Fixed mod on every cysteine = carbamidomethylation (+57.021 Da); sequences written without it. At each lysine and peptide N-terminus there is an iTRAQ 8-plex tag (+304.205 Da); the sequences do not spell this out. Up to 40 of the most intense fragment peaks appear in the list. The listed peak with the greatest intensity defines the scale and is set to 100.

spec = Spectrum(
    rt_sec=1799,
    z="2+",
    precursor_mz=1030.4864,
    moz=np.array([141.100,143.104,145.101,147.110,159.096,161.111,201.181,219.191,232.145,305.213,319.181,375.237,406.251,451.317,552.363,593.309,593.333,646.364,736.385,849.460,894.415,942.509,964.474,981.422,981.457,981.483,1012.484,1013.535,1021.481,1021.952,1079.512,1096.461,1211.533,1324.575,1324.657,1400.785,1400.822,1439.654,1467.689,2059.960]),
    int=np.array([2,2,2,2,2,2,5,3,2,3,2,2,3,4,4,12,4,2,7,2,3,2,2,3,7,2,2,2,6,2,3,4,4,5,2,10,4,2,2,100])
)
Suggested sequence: TTNDINDSWDSMISR isolated at M+1, probability 0.50; or TTNDITDSWESMISR, probability 0.35
Different peptides fit this precursor.
Neutral mass: 2058.958 Da (M+1 peak)
Assignments under the best match: {"y3": 375.237, "y5": 593.309, "y7": 894.415, "y8": 981.457, "y9": 1096.461, "b4": 736.385, "b5": 849.460, "parent-NH3++": 1021.481, "whole tag": 305.213}

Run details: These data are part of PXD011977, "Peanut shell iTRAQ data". organism=Arachis hypogaea. Sample details: run type: fraction series; material: shell; extract: high-pH reversed-phase peptide fraction; itraq channels: mixed treatment conditions. Proteins were cut into peptides with trypsin. Instrument: TripleTOF 5600.